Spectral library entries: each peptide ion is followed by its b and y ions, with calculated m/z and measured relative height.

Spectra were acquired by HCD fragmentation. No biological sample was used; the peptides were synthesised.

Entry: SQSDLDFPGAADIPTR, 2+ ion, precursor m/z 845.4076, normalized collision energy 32
[175.119, 40] [y1] [216.098, 310] [b2] [303.130, 50] [b3] [373.219, 280] [y3] [418.157, 100] [b4]
[449.243, 30] [y9^2] [486.303, 370] [y4] [522.777, 10] [y10^2] [531.241, 30] [b5] [601.330, 50] [y5]
[646.268, 50] [b6] [672.367, 70] [y6] [743.405, 30] [y7] [793.336, 30] [b7] [800.426, 90] [y8]
[897.479, 999] [y9] [1044.547, 290] [y10] [1159.574, 230] [y11] [1272.658, 60] [y12] [1387.685, 50] [y13]
[1474.717, 120] [y14]

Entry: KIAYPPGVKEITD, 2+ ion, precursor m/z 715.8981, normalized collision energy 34
[134.045, 20] [y1] [235.092, 160] [y2] [242.186, 80] [b2] [313.223, 100] [b3] [429.732, 20] [y8^2]
[476.287, 200] [b4] [478.258, 90] [y9^2] [542.313, 80] [b10^2] [573.340, 30] [b5] [598.856, 20] [b11^2]
[605.314, 110] [y5] [704.383, 20] [y6] [727.414, 20] [b7] [761.404, 50] [y7] [826.482, 100] [b8]
[858.457, 170] [y8] [954.577, 20] [b9] [955.509, 999] [y9] [1083.620, 30] [b10] [1118.573, 40] [y10]
[1189.610, 40] [y11] [1196.704, 10] [b11] [1302.694, 10] [y12]

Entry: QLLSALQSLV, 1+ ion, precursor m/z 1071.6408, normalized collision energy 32
[231.170, 38] [y2] [242.150, 999] [b2] [318.202, 26] [y3] [355.234, 628] [b3] [442.266, 295] [b4]
[446.261, 128] [y4] [513.303, 960] [b5] [559.345, 51] [y5] [626.387, 461] [b6] [754.446, 179] [b7]
[841.478, 179] [b8] [954.562, 38] [b9]

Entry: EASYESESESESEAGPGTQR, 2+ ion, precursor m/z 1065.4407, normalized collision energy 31
[175.119, 130] [y1] [201.087, 100] [b2] [288.119, 190] [b3] [303.178, 140] [y2] [404.225, 70] [y3]
[451.182, 80] [b4] [461.247, 60] [y4] [558.299, 609] [y5] [580.225, 90] [b5] [615.321, 999] [y6]
[667.257, 70] [b6] [686.358, 679] [y7] [796.300, 50] [b7] [815.401, 240] [y8] [883.332, 40] [b8]
[902.433, 699] [y9] [1031.475, 360] [y10] [1118.507, 909] [y11] [1247.550, 400] [y12] [1334.582, 909] [y13]
[1463.625, 330] [y14] [1550.656, 749] [y15] [1679.699, 250] [y16] [1842.762, 10] [y17]